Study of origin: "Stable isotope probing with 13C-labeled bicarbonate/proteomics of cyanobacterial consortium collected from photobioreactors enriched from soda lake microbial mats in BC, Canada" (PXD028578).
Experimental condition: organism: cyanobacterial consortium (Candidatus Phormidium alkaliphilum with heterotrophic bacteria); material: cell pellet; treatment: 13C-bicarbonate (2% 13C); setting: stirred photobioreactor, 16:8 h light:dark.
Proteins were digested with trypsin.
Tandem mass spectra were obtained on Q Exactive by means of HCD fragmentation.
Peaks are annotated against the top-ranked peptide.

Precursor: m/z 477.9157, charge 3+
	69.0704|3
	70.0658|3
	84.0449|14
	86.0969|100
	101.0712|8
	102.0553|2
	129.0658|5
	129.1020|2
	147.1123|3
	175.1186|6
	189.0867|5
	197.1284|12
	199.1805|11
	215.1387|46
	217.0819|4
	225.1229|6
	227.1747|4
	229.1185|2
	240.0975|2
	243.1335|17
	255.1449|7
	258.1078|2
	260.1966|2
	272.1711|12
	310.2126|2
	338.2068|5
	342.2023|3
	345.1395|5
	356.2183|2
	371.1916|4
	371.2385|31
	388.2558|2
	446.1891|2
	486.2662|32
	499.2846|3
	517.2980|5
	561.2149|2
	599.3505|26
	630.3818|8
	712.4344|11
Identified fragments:
84.0449	imm(E-H2O)
86.0969	imm(L/I)
101.0712	imm(Q)
102.0553	imm(E)
129.1020	y1-H2O
147.1123	y1
189.0867	a2
217.0819	b2
260.1966	y2
345.1395	b3
371.1916	internal LEQ
388.2558	y3
446.1891	b4
499.2846	y4-H2O
517.2980	y4
561.2149	b5
630.3818	y5
Peptide call: SEQTDQILEQLK 99%
Mods: none; Error: -0.0 ppm; Matched intensity: 41%; Bond coverage: 9 of 11; Observed mass: 1430.725 Da
Probably mixed in: EIIIDVPR (2+), giving y1 175.1186, b2 243.1335, y2 272.1711, b3 356.2183, y3 371.2385, y4 486.2662, y5 599.3505, y6 712.4344